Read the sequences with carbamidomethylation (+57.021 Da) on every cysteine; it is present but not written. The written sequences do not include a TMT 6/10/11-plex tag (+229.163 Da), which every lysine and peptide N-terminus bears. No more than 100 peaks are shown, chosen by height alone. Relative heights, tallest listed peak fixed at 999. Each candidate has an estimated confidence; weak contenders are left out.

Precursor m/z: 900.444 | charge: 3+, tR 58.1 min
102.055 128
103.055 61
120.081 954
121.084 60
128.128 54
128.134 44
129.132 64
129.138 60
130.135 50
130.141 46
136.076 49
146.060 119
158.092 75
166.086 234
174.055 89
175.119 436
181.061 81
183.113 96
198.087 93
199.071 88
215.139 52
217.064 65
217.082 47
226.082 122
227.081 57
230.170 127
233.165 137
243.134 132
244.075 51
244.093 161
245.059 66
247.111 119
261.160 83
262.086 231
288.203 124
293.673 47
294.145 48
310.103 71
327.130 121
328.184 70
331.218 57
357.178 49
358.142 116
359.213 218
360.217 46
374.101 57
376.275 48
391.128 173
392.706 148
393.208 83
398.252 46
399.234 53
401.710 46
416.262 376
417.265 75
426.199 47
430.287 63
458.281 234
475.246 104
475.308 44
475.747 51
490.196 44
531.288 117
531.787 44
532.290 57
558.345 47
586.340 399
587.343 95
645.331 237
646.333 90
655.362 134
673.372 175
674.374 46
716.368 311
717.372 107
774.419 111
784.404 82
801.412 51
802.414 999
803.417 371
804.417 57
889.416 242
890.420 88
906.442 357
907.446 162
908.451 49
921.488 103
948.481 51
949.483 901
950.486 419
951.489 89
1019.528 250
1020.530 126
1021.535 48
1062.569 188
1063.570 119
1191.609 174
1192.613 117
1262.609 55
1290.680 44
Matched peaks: 802.414 [b5], 120.081 [Imm-F], 949.483 [b6], 175.119 [y1], 950.486 [b6 iso1], 586.340 [b3], 416.262 [y3], 803.417 [b5 iso1], 906.442 [y7], 716.368 [y6], 1019.528 [y8], 889.416 [y7-17], 645.331 [y5], 458.281 [b2], 262.086 [internal-M(+15.99)N], 359.213 [b1], 1062.569 [b7], 673.372 [b4], 1191.609 [b8], 391.128 [internal-M(+15.99)NE], 907.446 [y7 iso1], 244.093 [internal-NE], 233.165 [internal-FI-28], 655.362 [b4-18], 243.134 [internal-IE], 102.055 [Imm-E], 230.170 [whole tag], 1020.530 [y8 iso1], 288.203 [y2], 226.082 [internal-NE-18], 247.111 [internal-VM(+15.99)], 1063.570 [b7 iso1], 1192.613 [b8 iso1], 531.288 [y4], 774.419 [a5], 717.372 [y6 iso1], 921.488 [a6], 587.343 [b3 iso1], 646.333 [y5 iso1], 951.489 [b6 iso2], 890.420 [y7-17 iso1], 199.071 [internal-SE-18], 261.160 [internal-FI], 784.404 [b5-18], 417.265 [y3 iso1], 158.092 [y1-17], 129.132 [tag reporter], 430.287 [a2], 129.138 [tag reporter], 121.084 [Imm-F iso1], 804.417 [b5 iso2], 331.218 [a1], 532.290 [y4 iso1], 1262.609 [y10], 128.128 [tag reporter], 399.234 [y3-17], 215.139 [internal-IE-28], 130.135 [tag reporter], 908.451 [y7 iso2], 357.178 [internal-NEI], 1021.535 [y8 iso2], 217.082 [internal-SE], 558.345 [a3], 398.252 [y3-18], 360.217 [b1 iso1], 130.141 [tag reporter], 674.374 [b4 iso1], 490.196 [internal-EVM(+15.99)N], 128.134 [tag reporter], 1290.680 [b9]
Best candidate: EVQSEFIEVM(+15.99)NEIW(+3.99)ANDQIR (prob. 0.90)
Formula: C114[13C]4H184N29[15N]O40S
Bond coverage: 18 of 19
Protein's organism: Mus musculus
Precursor neutral mass: 2698.310 Da

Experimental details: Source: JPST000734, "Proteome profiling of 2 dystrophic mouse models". Sample species: Mus musculus. The sample: strain: C57BL/6 background; material: tibialis anterior muscle; health: mixed: healthy and Duchenne muscular dystrophy models; multiplexed genotypes: wild type, mdx, mdx52 (3 mice each); fraction: IEF fraction 10. Digestion enzyme: trypsin. For these measurements the instrument was Q Exactive and fragmentation was done by HCD.